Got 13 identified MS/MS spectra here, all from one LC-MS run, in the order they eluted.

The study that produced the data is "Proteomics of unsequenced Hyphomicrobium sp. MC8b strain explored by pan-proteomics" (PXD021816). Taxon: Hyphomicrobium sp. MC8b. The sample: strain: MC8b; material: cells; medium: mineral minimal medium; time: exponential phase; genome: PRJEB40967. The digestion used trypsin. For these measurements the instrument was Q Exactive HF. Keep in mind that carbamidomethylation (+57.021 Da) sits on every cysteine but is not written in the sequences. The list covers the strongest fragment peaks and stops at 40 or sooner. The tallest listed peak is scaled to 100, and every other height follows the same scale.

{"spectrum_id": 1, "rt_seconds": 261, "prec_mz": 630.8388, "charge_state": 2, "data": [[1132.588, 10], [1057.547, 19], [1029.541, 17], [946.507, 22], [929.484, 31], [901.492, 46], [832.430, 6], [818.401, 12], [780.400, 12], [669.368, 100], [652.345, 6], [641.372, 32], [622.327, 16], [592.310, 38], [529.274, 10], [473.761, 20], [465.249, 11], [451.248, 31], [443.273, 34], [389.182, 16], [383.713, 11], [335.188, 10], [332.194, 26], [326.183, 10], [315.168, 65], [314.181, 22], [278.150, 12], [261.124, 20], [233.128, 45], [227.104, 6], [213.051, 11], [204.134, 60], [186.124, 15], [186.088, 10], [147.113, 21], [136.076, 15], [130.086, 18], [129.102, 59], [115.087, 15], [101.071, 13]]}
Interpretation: ASRKPEPYQGK
ID confidence: 99%
Modified residues: none; Neutral mass: 1259.663 Da
Assignments: y1 147.113; y2 204.134; y3 332.194; y5 592.310; y7 818.401; y8 946.507; y8^2+ 473.761; b4 443.273; b6 669.368; b6^2+ 335.188; b7^2+ 383.713; b8 929.484; b8^2+ 465.249; b9 1057.547; b9^2+ 529.274; y1-H2O 129.102; y1-NH3 130.086; y2-H2O 186.124; y3-H2O 314.181; y3-NH3 315.168; b6-NH3 652.345; b6-H2O^2+ 326.183; a6 641.372; a8 901.492; precursor-NH3^2+ 622.327; int. QG 186.088; int. PE 227.104; int. PY-CO 233.128; int. PY 261.124; int. PYQ 389.182; imm. Q 101.071; imm. Y 136.076

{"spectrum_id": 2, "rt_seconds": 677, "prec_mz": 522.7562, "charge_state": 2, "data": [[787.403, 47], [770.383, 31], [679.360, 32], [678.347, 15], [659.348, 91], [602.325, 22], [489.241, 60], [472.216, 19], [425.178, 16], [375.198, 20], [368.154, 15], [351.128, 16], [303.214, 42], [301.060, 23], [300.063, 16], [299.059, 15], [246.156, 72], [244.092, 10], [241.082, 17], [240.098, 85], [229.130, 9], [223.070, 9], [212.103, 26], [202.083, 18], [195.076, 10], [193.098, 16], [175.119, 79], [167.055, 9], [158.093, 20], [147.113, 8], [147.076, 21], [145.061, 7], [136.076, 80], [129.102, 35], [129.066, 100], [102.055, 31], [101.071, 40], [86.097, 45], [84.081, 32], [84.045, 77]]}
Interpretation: EQQGLNEAR
ID confidence: 99%
Modified residues: none; Neutral mass: 1043.498 Da
Assignments: y1 175.119; y2 246.156; y3 375.198; y4 489.241; y5 602.325; y6 659.348; y7 787.403; y1-NH3 158.093; y2-NH3 229.130; y4-NH3 472.216; y7-NH3 770.383; b2-H2O 240.098; b2-NH3 241.082; b3-H2O 368.154; b4-H2O 425.178; a1 102.055; int. NE 244.092; imm. E-H2O 84.045; imm. L/I 86.097; imm. Q 101.071

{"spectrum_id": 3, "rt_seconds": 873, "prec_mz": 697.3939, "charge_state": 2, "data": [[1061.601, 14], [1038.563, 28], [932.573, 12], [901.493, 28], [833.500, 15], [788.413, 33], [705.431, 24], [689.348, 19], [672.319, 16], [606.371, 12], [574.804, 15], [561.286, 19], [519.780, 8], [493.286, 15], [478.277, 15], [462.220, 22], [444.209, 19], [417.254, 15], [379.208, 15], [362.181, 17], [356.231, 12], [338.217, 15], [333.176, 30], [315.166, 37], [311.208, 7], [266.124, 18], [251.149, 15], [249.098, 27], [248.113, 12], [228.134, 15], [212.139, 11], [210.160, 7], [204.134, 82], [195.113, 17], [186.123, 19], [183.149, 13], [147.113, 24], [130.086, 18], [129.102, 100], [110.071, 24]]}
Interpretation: KVQHLVQVEEGK
ID confidence: 99%
Modified residues: none; Source protein: Large ribosomal subunit protein uL30 (rpmD, A0A1I7NCP3); Neutral mass: 1392.773 Da
Assignments: y1 147.113; y2 204.134; y3 333.176; y4 462.220; y5 561.286; y6 689.348; y7 788.413; y8 901.493; y9 1038.563; y9^2+ 519.780; b3 356.231; b4 493.286; b5 606.371; b6 705.431; b7 833.500; b7^2+ 417.254; b8 932.573; b9 1061.601; y1-H2O 129.102; y1-NH3 130.086; y2-H2O 186.123; y3-H2O 315.166; y4-H2O 444.209; y6-NH3 672.319; y10-H2O^2+ 574.804; b2-H2O 210.160; b3-H2O 338.217; int. VQ 228.134; int. HL 251.149; int. QH 266.124; int. QHL 379.208; int. VQHL 478.277; imm. H 110.071

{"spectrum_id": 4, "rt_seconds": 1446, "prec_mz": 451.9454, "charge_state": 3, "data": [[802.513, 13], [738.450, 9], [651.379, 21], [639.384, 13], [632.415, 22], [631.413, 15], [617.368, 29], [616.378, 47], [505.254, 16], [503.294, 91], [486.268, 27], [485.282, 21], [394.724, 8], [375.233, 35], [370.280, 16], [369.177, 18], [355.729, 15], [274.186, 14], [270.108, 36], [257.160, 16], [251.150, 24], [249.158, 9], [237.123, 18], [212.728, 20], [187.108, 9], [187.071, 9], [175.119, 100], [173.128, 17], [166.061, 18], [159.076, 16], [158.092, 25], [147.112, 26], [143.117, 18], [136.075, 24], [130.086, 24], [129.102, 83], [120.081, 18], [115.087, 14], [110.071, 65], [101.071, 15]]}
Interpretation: KKIPGDVIQTVR
ID confidence: 99%
Modified residues: none; Neutral mass: 1352.814 Da
Assignments: y1 175.119; y2 274.186; y3 375.233; y4 503.294; y5 616.378; b2^2+ 129.102; b3 370.280; b6 639.384; b7 738.450; y1-NH3 158.092; y2-NH3 257.160; y4-H2O 485.282; y4-NH3 486.268; int. PGD 270.108; int. PGDV 369.177; imm. Q 101.071

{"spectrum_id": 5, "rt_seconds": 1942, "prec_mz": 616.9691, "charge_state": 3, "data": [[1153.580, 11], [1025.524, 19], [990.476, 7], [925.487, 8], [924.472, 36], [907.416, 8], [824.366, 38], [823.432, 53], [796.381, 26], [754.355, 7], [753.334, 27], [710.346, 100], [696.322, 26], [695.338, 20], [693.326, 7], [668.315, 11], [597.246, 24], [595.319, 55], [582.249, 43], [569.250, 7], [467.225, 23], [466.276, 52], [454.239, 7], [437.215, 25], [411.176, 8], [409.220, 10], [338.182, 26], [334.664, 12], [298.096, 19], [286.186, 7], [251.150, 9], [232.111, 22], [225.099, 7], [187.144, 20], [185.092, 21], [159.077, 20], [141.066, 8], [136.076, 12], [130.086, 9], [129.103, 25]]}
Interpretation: GELHCVGATTLDEYRK
ID confidence: 99%
Modified residues: only the fixed ones; Source protein: Chaperone protein ClpB (clpB, N0BHX2); Neutral mass: 1847.885 Da
Assignments: y3 466.276; y4 595.319; y5 710.346; y6 823.432; y7 924.472; y8 1025.524; y10 1153.580; b4 437.215; b5 597.246; b6 696.322; b7 753.334; b8 824.366; y1-H2O 129.103; y1-NH3 130.086; y2-NH3 286.186; y5-NH3 693.326; b9-H2O 907.416; a2 159.077; a4 409.220; a5 569.250; a6 668.315; a8 796.381; int. LH 251.150; int. HC 298.096; imm. Y 136.076

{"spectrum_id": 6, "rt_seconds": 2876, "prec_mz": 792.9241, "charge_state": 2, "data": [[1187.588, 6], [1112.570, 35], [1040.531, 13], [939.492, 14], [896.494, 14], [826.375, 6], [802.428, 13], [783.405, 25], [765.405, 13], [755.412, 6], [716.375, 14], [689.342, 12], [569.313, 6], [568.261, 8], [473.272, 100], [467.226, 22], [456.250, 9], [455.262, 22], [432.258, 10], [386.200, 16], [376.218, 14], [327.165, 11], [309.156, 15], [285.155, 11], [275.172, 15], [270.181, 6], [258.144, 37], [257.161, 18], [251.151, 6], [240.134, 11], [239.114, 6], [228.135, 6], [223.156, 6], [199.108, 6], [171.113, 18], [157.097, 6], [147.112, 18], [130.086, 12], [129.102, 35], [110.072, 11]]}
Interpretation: IGVQFTHITDPTQK
ID confidence: 99%
Modified residues: none; Source protein: 2-oxoglutarate dehydrogenase E1 component (SAMN04488557_3219, A0A1I7NSH7); Neutral mass: 1583.834 Da
Assignments: y1 147.112; y2 275.172; y3 376.218; y4 473.272; y6 689.342; y7 802.428; y8 939.492; y9 1040.531; y10 1187.588; b2 171.113; b3 270.181; b7 783.405; b8 896.494; b10 1112.570; y1-H2O 129.102; y1-NH3 130.086; y2-H2O 257.161; y2-NH3 258.144; y4-H2O 455.262; y4-NH3 456.250; b7-H2O 765.405; int. GV 157.097; int. PT 199.108; int. HI-CO 223.156; int. VQ 228.135; int. TH 239.114; int. HI 251.151; int. GVQ 285.155; int. PTQ-H2O 309.156; int. PTQ 327.165; int. HITD 467.226; imm. H 110.072

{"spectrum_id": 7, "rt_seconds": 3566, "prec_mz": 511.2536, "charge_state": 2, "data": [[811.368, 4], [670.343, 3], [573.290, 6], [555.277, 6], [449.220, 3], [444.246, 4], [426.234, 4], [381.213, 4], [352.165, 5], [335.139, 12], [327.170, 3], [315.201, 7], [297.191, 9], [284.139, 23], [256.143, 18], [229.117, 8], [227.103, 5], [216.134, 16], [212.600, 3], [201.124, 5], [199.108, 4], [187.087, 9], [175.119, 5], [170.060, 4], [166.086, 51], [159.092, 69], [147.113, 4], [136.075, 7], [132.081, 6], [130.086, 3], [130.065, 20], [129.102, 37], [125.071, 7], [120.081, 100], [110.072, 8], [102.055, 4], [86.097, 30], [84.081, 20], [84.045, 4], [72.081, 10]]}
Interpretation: SKVEEPWF
ID confidence: 99%
Modified residues: none; Source protein: Citrate lyase subunit beta / citryl-CoA lyase (SAMN04488557_3281, A0A1I7NSU5); Neutral mass: 1020.493 Da
Assignments: y1 166.086; y2 352.165; y3 449.220; b2 216.134; b3 315.201; b4 444.246; b5 573.290; b6 670.343; b2-NH3 199.108; b3-H2O 297.191; b4-H2O 426.234; b5-H2O 555.277; int. VE-CO 201.124; int. EP 227.103; int. VE 229.117; int. PW-CO 256.143; int. PW 284.139; imm. V 72.081; imm. E-H2O 84.045; imm. K-NH3 84.081; imm. E 102.055; imm. F 120.081; imm. W 159.092

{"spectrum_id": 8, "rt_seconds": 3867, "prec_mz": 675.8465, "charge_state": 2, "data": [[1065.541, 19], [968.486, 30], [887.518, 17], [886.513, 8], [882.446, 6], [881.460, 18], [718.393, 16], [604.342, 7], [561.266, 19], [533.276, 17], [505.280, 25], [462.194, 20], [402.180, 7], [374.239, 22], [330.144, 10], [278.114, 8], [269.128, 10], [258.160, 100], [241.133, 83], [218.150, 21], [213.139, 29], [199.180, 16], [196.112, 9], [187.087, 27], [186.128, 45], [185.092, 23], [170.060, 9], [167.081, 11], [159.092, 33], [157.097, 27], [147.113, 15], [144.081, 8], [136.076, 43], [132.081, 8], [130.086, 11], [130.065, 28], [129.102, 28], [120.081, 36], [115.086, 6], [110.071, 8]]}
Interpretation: WVPSYNVMGVAK
ID confidence: 99%
Modified residues: none; Neutral mass: 1349.678 Da
Assignments: y1 147.113; y2 218.150; y4 374.239; y5 505.280; y6 604.342; y7 718.393; y8 881.460; y9 968.486; y10 1065.541; y10^2+ 533.276; y1-H2O 129.102; y1-NH3 130.086; a2 258.160; int. GV 157.097; int. PS-H2O 167.081; int. PS 185.092; int. YN 278.114; int. NVMG 402.180; int. PSYNV 561.266; imm. Y 136.076; imm. W 159.092

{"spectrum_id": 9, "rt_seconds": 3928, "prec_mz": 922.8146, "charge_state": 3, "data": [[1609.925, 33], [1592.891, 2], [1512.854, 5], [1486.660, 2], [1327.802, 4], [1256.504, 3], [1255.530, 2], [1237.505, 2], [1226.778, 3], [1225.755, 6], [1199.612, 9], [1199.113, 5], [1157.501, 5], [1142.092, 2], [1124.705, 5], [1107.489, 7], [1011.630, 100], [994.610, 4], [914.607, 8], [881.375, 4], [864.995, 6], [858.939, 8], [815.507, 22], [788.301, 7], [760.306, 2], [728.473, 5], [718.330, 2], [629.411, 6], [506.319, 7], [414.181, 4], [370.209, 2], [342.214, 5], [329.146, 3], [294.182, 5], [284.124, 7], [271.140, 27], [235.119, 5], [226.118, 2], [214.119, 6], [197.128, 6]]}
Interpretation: GVNVDCVFEHPGETTIPVSVQVVKR
ID confidence: 90%
Modified residues: only the fixed ones; Source protein: Crotonyl-CoA carboxylase/reductase (SAMN04488557_0099, A0A1I7MTN1); Neutral mass: 2765.422 Da
Assignments: y5 629.411; y6 728.473; y7 815.507; y9 1011.630; y9^2+ 506.319; y10 1124.705; y11 1225.755; y14 1512.854; y15 1609.925; y21^2+ 1199.113; b3 271.140; b4 370.209; b10 1157.501; y9-NH3 994.610; y15-NH3 1592.891; y16-H2O^2+ 864.995; a4 342.214; int. PV 197.128; int. VN 214.119; int. HP 235.119; int. PGE 284.124; int. NVD 329.146; y21^2+ isotope 1199.612

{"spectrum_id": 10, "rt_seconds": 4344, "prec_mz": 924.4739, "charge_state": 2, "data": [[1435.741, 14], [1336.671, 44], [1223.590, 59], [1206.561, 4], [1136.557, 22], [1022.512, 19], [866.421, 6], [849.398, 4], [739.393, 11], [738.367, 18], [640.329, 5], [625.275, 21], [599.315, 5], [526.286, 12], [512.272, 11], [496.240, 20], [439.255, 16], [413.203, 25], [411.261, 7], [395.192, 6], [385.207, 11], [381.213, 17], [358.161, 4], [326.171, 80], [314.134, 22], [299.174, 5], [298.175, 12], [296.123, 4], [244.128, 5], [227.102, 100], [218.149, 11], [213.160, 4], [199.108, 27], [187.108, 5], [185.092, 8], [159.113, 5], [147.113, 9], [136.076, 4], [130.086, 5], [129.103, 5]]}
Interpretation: VSPEVLSNVGQIEDYAK
ID confidence: 98%
Modified residues: none; Neutral mass: 1846.933 Da
Assignments: y1 147.113; y2 218.149; y3 381.213; y4 496.240; y6 738.367; y7 866.421; y9 1022.512; y10 1136.557; y11 1223.590; y12 1336.671; y13 1435.741; b2 187.108; b4 413.203; b5 512.272; y1-H2O 129.103; y1-NH3 130.086; y7-NH3 849.398; y11-NH3 1206.561; b4-H2O 395.192; a2 159.113; a4 385.207; int. SP 185.092; int. PE-CO 199.108; int. VL 213.160; int. PE 227.102; int. SPE-H2O 296.123; int. GQI 299.174; int. SPE 314.134; int. PEV 326.171; int. IED 358.161; int. PEVL 439.255; int. PEVLS 526.286; int. PEVLSN 640.329; imm. Y 136.076

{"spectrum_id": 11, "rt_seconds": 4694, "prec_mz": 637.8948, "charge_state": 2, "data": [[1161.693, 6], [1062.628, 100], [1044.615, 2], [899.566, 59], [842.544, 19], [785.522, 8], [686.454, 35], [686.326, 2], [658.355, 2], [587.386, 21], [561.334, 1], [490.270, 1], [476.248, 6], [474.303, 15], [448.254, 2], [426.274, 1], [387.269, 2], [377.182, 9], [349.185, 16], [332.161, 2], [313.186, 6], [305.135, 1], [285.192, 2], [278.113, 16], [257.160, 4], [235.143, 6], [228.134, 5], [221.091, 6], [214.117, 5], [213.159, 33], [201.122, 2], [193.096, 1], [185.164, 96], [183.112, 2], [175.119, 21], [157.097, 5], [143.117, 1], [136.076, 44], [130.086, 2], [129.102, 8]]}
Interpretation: IVYGGVVISLVR
ID confidence: 99%
Modified residues: none; Neutral mass: 1273.775 Da
Assignments: y1 175.119; y3 387.269; y4 474.303; y5 587.386; y6 686.454; y7 785.522; y8 842.544; y9 899.566; y10 1062.628; y11 1161.693; b2 213.159; b5 490.270; y2-NH3 257.160; y10-H2O 1044.615; a2 185.164; int. GV-CO 129.102; int. GV 157.097; int. IS-H2O 183.112; int. YG-CO 193.096; int. IS 201.122; int. GGV 214.117; int. YG 221.091; int. YGG 278.113; int. GGVV 313.186; int. VYGG 377.182; imm. Y 136.076

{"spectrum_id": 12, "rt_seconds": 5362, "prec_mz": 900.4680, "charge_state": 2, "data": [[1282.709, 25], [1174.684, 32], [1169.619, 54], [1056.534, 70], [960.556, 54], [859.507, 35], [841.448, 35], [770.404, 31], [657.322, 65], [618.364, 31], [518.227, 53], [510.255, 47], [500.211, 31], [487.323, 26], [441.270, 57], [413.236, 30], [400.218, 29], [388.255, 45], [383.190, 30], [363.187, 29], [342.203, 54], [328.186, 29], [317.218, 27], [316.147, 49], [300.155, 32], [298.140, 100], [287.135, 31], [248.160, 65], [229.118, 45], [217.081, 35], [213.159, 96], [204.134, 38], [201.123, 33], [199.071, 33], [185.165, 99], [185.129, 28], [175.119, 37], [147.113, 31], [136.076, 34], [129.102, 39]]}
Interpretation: DTVMAIISQALFFDTK
ID confidence: 99%
Modified residues: none; Source protein: Response regulator receiver domain-containing protein (SAMN04488557_1672, A0A1I7ND83); Neutral mass: 1798.921 Da
Assignments: y1 147.113; y2 248.160; y3 363.187; y4 510.255; y5 657.322; y6 770.404; y7 841.448; y9 1056.534; y10 1169.619; y11 1282.709; b2 217.081; b3 316.147; b5 518.227; y1-H2O 129.102; b2-H2O 199.071; b3-H2O 298.140; b5-H2O 500.211; int. AI 185.129; int. TV 201.123; int. SQA 287.135; int. ISQA 400.218

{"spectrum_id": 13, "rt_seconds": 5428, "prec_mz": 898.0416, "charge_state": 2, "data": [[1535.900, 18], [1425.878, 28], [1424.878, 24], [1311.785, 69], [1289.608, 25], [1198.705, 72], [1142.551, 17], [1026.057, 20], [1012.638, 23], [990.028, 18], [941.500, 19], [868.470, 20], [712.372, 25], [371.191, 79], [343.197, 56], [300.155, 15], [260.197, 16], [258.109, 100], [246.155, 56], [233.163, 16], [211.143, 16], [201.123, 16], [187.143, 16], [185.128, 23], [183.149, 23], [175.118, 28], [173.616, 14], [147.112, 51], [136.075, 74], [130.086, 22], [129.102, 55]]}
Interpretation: AADLLIADLDRLLAALK
ID confidence: 90%
Modified residues: none; Source protein: Adenylosuccinate lyase (SAMN04488557_1209, A0A1I7N3M6); Neutral mass: 1794.069 Da
Assignments: y1 147.112; y2 260.197; y9 1012.638; y11 1198.705; y12 1311.785; y13 1424.878; b3 258.109; b4 371.191; b15 1535.900; y1-H2O 129.102; y1-NH3 130.086; a4 343.197; int. IA 185.128; int. ADL 300.155; y13 isotope 1425.878